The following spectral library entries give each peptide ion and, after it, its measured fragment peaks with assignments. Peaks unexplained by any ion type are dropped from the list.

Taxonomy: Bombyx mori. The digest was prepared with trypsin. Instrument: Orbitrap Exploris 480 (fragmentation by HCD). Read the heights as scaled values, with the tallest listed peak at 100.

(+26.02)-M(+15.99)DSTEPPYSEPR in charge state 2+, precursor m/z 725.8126
1277.565|4 <y11>
1162.541|9 <y10>
1075.508|6 <y9>
974.461|10 <y8>
956.445|4 <y8-H2O>
845.416|100 <y7>
828.392|5 <y7-NH3>
827.410|3 <y7-H2O>
748.363|18 <y6>
651.312|4 <y5>
588.198|3 <b5-H2O>
574.253|5 <internal PPYSE>
488.249|3 <y4>
459.154|14 <b4-H2O>
423.210|23 <y7^2>
401.214|2 <y3>
376.117|8 <b3>
374.686|6 <y6^2>
358.176|1 <internal PPY>
358.108|9 <b3-H2O>
318.131|1 <internal STE>
300.119|3 <internal STE-H2O>
289.086|19 <b2>
272.172|60 <y2>
271.075|15 <b2-H2O>
261.091|5 <a2>
255.145|3 <y2-NH3>
231.097|2 <internal TE>
213.087|2 <internal TE-H2O>
189.087|2 <internal ST>
175.119|6 <y1>
174.059|1 <b1>
171.077|3 <internal ST-H2O>
158.093|1 <y1-NH3>
Match confidence: very likely